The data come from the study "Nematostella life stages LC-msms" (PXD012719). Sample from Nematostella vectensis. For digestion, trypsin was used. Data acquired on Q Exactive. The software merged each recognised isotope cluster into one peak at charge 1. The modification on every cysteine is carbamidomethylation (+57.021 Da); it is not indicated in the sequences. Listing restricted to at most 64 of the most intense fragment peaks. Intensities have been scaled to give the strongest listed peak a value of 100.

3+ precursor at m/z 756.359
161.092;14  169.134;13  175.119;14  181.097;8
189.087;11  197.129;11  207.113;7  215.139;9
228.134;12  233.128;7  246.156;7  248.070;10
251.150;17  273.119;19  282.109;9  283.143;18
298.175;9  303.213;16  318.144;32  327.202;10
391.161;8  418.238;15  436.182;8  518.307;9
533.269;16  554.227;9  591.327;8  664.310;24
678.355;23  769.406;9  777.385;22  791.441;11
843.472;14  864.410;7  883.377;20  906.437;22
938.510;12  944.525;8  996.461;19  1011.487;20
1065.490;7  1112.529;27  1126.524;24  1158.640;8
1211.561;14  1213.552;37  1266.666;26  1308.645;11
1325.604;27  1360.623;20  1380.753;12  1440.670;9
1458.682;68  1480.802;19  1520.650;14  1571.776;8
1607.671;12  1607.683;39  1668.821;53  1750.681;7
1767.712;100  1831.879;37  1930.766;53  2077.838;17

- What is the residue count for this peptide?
  Residue count: 19.

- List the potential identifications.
  TGNYYPLPDHLIYESEEAR, probability 99%

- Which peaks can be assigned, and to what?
  175.119 y1
246.156 y2
273.119 b3
436.182 b4
777.385 y13-H2O^2
883.377 y7
906.437 b8
996.461 y8
1440.670 y12-H2O
1458.682 y12
1571.776 y13
1668.821 y14
1831.879 y15

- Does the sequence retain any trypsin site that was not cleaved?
  No missed cleavages.

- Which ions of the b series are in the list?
  b3, b4 and b8.